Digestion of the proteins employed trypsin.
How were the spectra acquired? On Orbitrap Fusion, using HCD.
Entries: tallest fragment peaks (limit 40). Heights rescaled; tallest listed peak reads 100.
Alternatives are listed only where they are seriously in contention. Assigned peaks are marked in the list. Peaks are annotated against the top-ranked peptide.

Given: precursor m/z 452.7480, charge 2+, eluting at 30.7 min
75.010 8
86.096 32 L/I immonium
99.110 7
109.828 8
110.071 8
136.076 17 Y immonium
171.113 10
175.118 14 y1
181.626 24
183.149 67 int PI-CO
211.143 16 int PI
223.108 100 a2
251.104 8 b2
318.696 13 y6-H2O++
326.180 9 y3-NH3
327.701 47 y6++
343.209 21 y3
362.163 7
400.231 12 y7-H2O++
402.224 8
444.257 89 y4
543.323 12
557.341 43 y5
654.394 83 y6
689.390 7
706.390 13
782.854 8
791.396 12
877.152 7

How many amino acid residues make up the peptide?
Its length is 8 residues.

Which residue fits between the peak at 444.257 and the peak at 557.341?
The separation is 113.084, consistent with leucine or isoleucine (L/I) at residue mass 113.084.

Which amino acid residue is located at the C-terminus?
That is arginine (R).

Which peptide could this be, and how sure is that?
SYPITPAR
Estimated confidence: near certain

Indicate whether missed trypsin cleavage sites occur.
No site was missed.